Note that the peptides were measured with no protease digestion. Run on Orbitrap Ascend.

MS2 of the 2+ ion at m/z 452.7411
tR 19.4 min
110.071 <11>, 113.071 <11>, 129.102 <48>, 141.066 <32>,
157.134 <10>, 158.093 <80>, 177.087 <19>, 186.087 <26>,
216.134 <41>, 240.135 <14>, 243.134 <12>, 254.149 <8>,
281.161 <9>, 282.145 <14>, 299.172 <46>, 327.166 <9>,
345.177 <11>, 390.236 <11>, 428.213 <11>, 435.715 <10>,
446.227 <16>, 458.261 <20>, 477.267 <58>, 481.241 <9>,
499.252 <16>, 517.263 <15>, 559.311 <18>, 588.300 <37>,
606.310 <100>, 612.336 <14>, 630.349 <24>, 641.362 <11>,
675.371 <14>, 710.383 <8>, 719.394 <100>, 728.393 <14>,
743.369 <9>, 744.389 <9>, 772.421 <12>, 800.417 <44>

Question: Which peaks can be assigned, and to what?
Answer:
- 390.236: y4
- 477.267: y5 +S
- 606.310: y6 +E
- 719.394: y7 +L
- 186.087: b2 +NA
- 299.172: b3 +L
- 428.213: b4 +E
- 744.389: b7 +SKT
- 588.300: y6-H2O
- 772.421: y8-H2O
- 281.161: b3-H2O
- 282.145: b3-NH3
- 158.093: a2
- 216.134: int(SK)
- 243.134: int(LE)
- 327.166: int(ESK-H2O)
- 345.177: int(ESK)
- 446.227: int(ESKT)
- 458.261: int(LESK)

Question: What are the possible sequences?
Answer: NALESKTAA - 99%

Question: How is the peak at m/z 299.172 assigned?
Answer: That's b3 at m/z 299.172, in other words the first 3 residues (NAL), charge 1+.

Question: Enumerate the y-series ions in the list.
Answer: y4, y5, y6 and y7.